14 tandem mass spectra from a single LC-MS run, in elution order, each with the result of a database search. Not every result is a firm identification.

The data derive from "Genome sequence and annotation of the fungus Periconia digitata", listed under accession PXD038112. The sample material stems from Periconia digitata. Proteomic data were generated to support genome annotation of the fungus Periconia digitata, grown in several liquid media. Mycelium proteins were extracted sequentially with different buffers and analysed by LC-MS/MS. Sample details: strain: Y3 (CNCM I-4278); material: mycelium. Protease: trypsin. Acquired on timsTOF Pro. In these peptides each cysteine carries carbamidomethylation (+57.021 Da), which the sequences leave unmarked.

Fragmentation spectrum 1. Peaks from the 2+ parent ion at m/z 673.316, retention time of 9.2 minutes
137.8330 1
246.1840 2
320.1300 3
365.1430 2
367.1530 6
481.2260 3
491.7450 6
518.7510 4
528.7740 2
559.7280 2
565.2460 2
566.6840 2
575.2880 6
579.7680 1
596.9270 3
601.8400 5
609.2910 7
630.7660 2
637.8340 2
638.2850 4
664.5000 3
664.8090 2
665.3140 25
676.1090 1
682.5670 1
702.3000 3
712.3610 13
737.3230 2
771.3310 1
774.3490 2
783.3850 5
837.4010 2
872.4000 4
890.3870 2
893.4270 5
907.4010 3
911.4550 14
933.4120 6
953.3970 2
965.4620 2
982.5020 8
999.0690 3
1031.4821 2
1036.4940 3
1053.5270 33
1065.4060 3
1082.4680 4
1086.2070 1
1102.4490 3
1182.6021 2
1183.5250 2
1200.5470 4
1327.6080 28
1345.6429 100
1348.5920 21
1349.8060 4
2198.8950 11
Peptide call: EYAAQAHEAEVK (99%)
Mods: none | Monoisotopic mass: 1344.6310 Da | Precursor neutral mass: 1344.617 Da | Termini: one end was not made by the enzyme | Stretches of unproven order: E1-Y2, E8-E10, V11-K12
Fragment matches: y2 = 246.1840, y6 = 712.3610, y7 = 783.3850, y8 = 911.4550, y9 = 982.5020, y9²⁺ = 491.7450, y10 = 1053.5270, b7 = 771.3310, y9-NH3 = 965.4620, y10-NH3 = 1036.4940, y10-NH3²⁺ = 518.7510, b9-H2O = 953.3970, b10-H2O = 1082.4680, p-NH3²⁺ = 664.8090

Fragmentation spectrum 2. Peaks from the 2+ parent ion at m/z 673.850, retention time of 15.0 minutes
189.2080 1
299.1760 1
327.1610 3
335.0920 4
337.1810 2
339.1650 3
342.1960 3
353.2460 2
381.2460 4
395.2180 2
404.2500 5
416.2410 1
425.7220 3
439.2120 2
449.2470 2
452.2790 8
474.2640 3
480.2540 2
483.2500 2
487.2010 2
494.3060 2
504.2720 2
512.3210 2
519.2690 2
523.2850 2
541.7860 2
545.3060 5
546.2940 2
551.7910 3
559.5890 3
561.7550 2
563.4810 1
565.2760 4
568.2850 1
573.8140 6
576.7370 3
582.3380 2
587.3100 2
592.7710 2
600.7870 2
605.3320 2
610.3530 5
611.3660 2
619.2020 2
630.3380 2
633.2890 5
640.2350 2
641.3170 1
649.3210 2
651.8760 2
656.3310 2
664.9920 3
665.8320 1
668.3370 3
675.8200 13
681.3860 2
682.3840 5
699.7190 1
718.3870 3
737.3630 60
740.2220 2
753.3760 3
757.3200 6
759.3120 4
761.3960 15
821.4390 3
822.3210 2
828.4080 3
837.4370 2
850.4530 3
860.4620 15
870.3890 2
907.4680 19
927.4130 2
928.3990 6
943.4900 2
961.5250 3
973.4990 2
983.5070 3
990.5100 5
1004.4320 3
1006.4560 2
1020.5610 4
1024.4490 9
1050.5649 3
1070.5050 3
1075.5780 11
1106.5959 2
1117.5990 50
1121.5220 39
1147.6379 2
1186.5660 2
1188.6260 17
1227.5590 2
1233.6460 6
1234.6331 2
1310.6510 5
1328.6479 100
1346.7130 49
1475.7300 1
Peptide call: SAAPLGIPQAHER (98%)
Mods: none | Monoisotopic mass: 1345.7102 Da | Precursor neutral mass: 1345.685 Da | Termini: one end was not made by the enzyme | Stretches of unproven order: P8-R13
Fragment matches: y6 = 737.3630, y7 = 850.4530, y7²⁺ = 425.7220, y8 = 907.4680, y9 = 1020.5610, y10 = 1117.5990, y11 = 1188.6260, y12²⁺ = 630.3380, b4 = 327.1610, b7 = 610.3530, p = 1346.7130, internal-PLGI = 381.2460

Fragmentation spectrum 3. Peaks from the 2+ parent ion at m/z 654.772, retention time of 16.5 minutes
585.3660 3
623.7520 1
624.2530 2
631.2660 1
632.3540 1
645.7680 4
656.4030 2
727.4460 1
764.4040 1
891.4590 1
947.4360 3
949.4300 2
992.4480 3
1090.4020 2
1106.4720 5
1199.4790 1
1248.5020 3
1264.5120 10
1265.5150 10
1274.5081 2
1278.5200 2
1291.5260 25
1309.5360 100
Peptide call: SDDPNAAPLVTR and an iron(III) ion in place of three protons (+52.911 Da), position not fixed by the fragments (40%)
Precursor neutral mass: 1307.529 Da
Fragment matches: y5 = 585.3660, y6 = 656.4030, y7 = 727.4460, y10 = 1106.4720, p-H2O²⁺ = 645.7680

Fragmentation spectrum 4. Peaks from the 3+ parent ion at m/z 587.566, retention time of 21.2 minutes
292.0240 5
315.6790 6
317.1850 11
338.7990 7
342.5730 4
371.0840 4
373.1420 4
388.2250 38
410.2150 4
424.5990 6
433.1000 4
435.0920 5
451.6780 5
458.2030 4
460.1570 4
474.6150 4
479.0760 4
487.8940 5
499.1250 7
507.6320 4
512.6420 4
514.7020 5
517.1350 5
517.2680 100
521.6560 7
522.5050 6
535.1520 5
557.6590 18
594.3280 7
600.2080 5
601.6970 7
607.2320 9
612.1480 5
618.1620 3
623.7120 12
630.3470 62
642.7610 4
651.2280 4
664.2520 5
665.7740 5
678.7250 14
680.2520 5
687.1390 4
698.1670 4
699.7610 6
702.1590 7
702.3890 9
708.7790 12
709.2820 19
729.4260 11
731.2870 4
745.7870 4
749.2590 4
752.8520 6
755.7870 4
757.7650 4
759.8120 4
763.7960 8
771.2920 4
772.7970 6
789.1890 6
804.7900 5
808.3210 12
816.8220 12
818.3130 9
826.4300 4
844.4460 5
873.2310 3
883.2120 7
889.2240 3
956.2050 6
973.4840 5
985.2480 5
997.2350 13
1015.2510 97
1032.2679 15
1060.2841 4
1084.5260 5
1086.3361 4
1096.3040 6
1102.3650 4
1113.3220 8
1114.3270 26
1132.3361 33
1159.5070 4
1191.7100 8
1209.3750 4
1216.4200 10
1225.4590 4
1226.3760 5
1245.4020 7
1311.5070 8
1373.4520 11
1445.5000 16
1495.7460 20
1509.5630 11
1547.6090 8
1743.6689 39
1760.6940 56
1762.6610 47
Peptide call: ESESSSQEDVLEAAAR plus an iron(III) ion in place of three protons (+52.911 Da), site not determined (40%)
Precursor neutral mass: 1759.676 Da
Fragment matches: y3 = 317.1850, y4 = 388.2250, y5 = 517.2680, y6 = 630.3470, y6²⁺ = 315.6790, y7 = 729.4260, y8 = 844.4460, y9 = 973.4840, y14²⁺ = 772.7970, b9 = 1032.2679, b12 = 1373.4520, y8-H2O = 826.4300, y10-NH3 = 1084.5260, y14-H2O²⁺ = 763.7960, b10-H2O = 1113.3220, b11-H2O = 1226.3760

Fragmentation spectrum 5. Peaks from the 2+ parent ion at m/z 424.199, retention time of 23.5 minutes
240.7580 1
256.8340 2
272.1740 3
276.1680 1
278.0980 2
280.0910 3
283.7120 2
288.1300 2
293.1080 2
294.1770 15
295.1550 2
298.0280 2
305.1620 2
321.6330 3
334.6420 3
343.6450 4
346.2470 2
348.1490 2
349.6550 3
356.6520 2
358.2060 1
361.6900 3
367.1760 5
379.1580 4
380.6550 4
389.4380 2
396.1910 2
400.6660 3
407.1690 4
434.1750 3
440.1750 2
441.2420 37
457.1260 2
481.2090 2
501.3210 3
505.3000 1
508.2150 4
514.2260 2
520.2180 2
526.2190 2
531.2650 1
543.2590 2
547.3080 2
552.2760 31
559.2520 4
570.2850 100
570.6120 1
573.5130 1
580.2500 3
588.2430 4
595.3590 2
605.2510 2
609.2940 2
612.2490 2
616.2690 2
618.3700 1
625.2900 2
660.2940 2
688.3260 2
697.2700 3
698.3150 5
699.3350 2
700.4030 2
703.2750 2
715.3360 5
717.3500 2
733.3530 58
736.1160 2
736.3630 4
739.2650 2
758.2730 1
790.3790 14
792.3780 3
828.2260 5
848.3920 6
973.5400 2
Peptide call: GGYEFFK (99%)
Mods: none | Monoisotopic mass: 846.3912 Da | Precursor neutral mass: 846.383 Da | Termini: one end was not made by the enzyme | Stretches of unproven order: F6-K7
Fragment matches: y2 = 294.1770, y3 = 441.2420, y4 = 570.2850, y5 = 733.3530, y5²⁺ = 367.1760, y6 = 790.3790, y2-H2O = 276.1680, y4-H2O = 552.2760, y5-H2O = 715.3360, internal-YE = 293.1080, internal-YEF = 440.1750

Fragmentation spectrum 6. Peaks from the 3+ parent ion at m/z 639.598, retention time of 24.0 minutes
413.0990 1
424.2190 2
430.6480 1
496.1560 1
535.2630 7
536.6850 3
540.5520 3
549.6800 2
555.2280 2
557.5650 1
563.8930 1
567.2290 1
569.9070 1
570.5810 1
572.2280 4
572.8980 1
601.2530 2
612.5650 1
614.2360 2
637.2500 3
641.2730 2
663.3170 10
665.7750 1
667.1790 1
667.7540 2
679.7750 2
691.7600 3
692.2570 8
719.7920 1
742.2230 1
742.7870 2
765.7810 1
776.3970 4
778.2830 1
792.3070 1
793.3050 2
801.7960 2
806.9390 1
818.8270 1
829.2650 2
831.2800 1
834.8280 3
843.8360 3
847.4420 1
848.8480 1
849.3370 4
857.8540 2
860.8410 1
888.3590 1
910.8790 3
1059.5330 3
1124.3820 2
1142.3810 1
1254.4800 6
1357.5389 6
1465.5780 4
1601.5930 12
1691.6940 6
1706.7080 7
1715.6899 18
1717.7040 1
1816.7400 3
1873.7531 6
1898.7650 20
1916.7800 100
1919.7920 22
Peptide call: TTIDESASPDAIQTVCR plus an iron(III) ion in place of three protons (+52.911 Da), site not determined (40%)
Precursor neutral mass: 1915.772 Da
Fragment matches: y4 = 535.2630, y5 = 663.3170, y6 = 776.3970, y7 = 847.4420, y7²⁺ = 424.2190, y12 = 1357.5389, y14 = 1601.5930, y15²⁺ = 857.8540, y15³⁺ = 572.2280, b12 = 1254.4800, y14-H2O²⁺ = 792.3070, y15-H2O²⁺ = 848.8480, y15-NH3²⁺ = 849.3370, b14-H2O = 1465.5780, p = 1916.7800

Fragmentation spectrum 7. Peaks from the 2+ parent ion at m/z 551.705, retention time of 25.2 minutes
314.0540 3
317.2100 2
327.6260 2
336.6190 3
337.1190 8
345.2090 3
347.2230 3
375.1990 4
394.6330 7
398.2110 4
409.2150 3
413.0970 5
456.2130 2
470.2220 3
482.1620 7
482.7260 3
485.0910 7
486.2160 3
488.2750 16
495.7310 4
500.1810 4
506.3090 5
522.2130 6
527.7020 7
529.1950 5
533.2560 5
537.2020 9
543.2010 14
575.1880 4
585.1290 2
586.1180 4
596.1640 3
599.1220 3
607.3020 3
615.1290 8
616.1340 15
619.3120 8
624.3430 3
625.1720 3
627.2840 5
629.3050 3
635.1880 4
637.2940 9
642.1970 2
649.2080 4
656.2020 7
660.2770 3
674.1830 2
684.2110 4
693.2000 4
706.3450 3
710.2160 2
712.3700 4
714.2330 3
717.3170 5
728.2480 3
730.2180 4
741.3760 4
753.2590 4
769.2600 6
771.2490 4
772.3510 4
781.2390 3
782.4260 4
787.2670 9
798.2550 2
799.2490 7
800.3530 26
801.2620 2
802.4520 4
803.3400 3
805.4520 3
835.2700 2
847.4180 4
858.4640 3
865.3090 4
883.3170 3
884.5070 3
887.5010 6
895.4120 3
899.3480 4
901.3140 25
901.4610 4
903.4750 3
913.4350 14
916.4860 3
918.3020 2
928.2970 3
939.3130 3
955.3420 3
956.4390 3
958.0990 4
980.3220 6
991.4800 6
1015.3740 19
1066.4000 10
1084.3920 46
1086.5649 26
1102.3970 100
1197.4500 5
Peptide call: SDLDMLAER plus an iron(III) ion in place of three protons (+52.911 Da), site not determined (90%)
Precursor neutral mass: 1101.395 Da
Fragment matches: y3 = 375.1990, y4 = 488.2750, y5 = 619.3120, y6 = 787.2670, y8 = 1015.3740, b5 = 615.1290, b7 = 799.2490, b8 = 928.2970, y6-H2O = 769.2600, y7-NH3 = 883.3170, b6-H2O = 710.2160, b7-H2O = 781.2390, p-NH3²⁺ = 543.2010

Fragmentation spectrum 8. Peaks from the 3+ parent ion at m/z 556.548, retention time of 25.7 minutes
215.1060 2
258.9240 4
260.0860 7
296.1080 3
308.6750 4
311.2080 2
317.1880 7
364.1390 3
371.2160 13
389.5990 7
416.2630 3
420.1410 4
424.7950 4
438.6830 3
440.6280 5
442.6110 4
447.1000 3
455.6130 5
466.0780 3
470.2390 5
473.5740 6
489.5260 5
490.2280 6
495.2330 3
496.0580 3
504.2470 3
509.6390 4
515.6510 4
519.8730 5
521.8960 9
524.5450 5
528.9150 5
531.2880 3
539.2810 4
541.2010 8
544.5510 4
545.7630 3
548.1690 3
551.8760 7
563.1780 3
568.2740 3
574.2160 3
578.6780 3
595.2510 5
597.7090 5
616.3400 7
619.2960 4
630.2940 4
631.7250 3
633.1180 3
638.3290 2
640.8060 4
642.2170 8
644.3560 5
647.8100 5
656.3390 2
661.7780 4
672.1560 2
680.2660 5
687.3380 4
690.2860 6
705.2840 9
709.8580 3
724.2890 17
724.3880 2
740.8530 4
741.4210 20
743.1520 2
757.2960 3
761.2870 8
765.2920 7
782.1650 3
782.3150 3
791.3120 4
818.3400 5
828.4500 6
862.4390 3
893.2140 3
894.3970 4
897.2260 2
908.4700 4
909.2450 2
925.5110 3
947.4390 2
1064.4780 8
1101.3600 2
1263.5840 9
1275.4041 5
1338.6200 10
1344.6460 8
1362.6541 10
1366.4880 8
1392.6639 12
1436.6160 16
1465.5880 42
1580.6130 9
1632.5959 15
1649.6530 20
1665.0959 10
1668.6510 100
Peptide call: SDGSNNDPSPLDQLR + an iron(III) ion in place of three protons (+52.911 Da) (site open) (90%)
Precursor neutral mass: 1666.622 Da
Fragment matches: y3 = 416.2630, y4 = 531.2880, y6 = 741.4210, y6²⁺ = 371.2160, y7 = 828.4500, y8 = 925.5110, y13 = 1465.5880, y14 = 1580.6130, b3 = 260.0860, b7 = 743.1520, y6-NH3 = 724.3880, y8-NH3 = 908.4700, y10-H2O²⁺ = 595.2510, y13-H2O²⁺ = 724.2890

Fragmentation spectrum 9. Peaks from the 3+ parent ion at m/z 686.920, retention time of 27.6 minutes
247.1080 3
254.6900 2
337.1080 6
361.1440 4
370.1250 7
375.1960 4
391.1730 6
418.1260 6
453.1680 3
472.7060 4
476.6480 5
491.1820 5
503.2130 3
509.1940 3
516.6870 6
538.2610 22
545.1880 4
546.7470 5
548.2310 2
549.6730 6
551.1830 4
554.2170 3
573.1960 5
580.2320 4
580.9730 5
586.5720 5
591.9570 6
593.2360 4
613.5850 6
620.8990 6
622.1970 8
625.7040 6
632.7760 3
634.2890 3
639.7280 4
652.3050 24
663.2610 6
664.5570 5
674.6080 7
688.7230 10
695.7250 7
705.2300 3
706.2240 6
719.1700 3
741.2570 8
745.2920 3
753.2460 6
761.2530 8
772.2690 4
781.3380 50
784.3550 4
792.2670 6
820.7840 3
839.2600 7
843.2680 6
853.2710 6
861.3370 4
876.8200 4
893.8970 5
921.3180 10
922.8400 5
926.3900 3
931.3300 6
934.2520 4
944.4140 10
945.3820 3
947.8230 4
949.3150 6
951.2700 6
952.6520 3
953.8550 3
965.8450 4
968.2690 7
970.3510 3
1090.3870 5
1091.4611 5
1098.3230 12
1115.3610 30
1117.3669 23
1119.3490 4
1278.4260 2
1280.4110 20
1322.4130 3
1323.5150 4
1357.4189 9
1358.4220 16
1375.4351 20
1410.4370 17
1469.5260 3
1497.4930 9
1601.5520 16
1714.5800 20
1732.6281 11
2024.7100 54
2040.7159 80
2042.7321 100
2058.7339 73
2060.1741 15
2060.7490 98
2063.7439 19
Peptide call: EAQENIDDFYENYNNK and an iron(III) ion in place of three protons (+52.911 Da), position not fixed by the fragments (40%)
Precursor neutral mass: 2057.738 Da
Fragment matches: y3 = 375.1960, y4 = 538.2610, y5 = 652.3050, y6 = 781.3380, y6²⁺ = 391.1730, y7 = 944.4140, y7²⁺ = 472.7060, y8 = 1091.4611, y12 = 1601.5520, b8 = 968.2690, b9 = 1115.3610, b10 = 1278.4260, y7-H2O = 926.3900, y10-NH3 = 1357.4189, y11-H2O = 1469.5260, y12-H2O²⁺ = 792.2670, y14-NH3²⁺ = 921.3180, b5-H2O = 554.2170, b8-NH3 = 951.2700, b9-NH3 = 1098.3230, p = 2058.7339

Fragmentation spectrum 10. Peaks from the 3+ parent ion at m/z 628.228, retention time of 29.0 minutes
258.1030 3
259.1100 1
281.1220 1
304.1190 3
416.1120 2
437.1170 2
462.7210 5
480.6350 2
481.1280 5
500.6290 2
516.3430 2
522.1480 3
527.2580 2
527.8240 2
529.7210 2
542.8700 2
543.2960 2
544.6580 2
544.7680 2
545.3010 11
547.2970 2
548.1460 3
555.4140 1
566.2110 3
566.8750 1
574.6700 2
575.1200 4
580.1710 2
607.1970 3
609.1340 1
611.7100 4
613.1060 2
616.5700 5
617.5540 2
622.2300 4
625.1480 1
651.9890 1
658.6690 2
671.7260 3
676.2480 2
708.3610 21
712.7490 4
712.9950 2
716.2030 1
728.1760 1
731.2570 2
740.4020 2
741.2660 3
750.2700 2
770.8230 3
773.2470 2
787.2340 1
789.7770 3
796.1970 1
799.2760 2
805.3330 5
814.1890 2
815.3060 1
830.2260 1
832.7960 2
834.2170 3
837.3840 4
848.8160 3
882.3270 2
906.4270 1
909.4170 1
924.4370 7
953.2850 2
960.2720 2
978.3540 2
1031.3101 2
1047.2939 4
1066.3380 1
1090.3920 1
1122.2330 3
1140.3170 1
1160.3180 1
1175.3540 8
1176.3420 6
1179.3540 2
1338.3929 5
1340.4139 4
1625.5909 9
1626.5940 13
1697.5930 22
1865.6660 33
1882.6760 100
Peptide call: DAAQEFDESEYLQER and an iron(III) ion in place of three protons (+52.911 Da), position not fixed by the fragments (40%)
Precursor neutral mass: 1881.662 Da
Fragment matches: y4 = 545.3010, y5 = 708.3610, y7 = 924.4370, y7²⁺ = 462.7210, y12 = 1625.5909, y13²⁺ = 848.8160, y13³⁺ = 566.2110, b7 = 830.2260, b11 = 1338.3929, y7-H2O = 906.4270, p-H2O³⁺ = 622.2300, p = 1882.6760, y12+i = 1626.5940

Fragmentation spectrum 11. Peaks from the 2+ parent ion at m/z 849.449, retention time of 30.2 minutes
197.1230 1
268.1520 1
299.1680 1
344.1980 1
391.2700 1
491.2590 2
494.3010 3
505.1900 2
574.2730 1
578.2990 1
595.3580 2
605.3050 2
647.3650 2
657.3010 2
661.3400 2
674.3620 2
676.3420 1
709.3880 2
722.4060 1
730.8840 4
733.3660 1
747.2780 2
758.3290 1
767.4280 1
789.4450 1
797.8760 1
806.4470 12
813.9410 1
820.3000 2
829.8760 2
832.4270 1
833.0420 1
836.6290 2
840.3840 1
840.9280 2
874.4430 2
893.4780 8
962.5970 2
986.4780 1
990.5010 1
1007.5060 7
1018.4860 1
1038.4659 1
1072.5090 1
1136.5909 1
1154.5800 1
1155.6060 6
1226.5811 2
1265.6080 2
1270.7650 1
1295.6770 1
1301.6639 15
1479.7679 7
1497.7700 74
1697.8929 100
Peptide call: SLPVFFNSPSQPLHK (99%)
Mods: none | Monoisotopic mass: 1696.8937 Da | Precursor neutral mass: 1696.883 Da | Termini: one end was not made by the enzyme | Stretches of unproven order: S1-L2, P3-F5, S10-Q11, L13-K15
Fragment matches: y4 = 494.3010, y6 = 709.3880, y7 = 806.4470, y8 = 893.4780, y9 = 1007.5060, y10 = 1154.5800, y13 = 1497.7700, b12 = 1301.6639, y9-NH3 = 990.5010, y10-H2O = 1136.5909, y13-H2O = 1479.7679, b8-H2O = 874.4430, p-NH3²⁺ = 840.9280, p = 1697.8929, internal-PVFF = 491.2590, internal-PVFFN = 605.3050

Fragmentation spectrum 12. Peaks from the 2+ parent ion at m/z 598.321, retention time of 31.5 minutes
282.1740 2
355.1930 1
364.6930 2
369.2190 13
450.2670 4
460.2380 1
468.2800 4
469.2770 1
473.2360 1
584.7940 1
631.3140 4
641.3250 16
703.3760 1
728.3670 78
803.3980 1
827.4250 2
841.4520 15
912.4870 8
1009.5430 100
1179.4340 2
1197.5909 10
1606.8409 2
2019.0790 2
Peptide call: SVPALPFDPPR (99%)
Mods: none | Monoisotopic mass: 1194.6397 Da | Precursor neutral mass: 1194.627 Da | Termini: one end was not made by the enzyme | Stretches of unproven order: S1-V2, F7-D8, P9-R11
Fragment matches: y3 = 369.2190, y5 = 631.3140, y6 = 728.3670, y6²⁺ = 364.6930, y7 = 841.4520, y8 = 912.4870, y9 = 1009.5430, b4 = 355.1930, b5 = 468.2800, b8 = 827.4250, b5-H2O = 450.2670, internal-LPFD = 473.2360, internal-PALPFD = 641.3250

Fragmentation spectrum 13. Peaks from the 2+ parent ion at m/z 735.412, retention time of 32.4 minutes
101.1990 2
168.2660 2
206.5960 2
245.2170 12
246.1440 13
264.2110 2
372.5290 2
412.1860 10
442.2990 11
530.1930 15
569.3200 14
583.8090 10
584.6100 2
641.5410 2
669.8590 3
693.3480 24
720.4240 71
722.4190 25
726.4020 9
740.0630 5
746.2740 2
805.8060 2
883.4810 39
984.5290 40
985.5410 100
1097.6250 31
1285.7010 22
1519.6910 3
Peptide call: LATSITYPYITVK (90%)
Mods: none | Monoisotopic mass: 1468.8177 Da | Precursor neutral mass: 1468.809 Da | Termini: one end was not made by the enzyme | Stretches of unproven order: L1-A2, T3-S4, P8-K13
Fragment matches: y6 = 720.4240, y7 = 883.4810, y8 = 984.5290, y9 = 1097.6250, y11 = 1285.7010, y4-H2O = 442.2990, y12-H2O²⁺ = 669.8590, b6-H2O = 569.3200, p-H2O²⁺ = 726.4020

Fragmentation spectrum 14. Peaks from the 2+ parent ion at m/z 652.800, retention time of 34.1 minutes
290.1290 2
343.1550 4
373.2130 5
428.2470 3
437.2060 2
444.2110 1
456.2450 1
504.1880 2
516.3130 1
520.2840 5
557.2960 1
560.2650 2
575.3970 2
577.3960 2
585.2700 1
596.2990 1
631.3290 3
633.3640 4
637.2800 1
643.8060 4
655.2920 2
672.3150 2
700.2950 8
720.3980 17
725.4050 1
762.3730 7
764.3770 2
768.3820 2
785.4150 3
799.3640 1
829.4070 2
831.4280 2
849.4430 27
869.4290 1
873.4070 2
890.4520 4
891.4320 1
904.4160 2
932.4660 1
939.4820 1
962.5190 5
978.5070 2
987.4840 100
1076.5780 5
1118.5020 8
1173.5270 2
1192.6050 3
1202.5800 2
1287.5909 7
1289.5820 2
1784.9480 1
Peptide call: WMPQMDIDIR (98%)
Mods: none | Monoisotopic mass: 1303.6053 Da | Precursor neutral mass: 1303.585 Da | Termini: one end was not made by the enzyme | Stretches of unproven order: I7-R10
Fragment matches: y4 = 516.3130, y5 = 631.3290, y6 = 762.3730, y7 = 890.4520, y8 = 987.4840, y9 = 1118.5020, y7-NH3 = 873.4070, y7-NH3²⁺ = 437.2060, a2 = 290.1290, p-H2O²⁺ = 643.8060, internal-PQMDID = 700.2950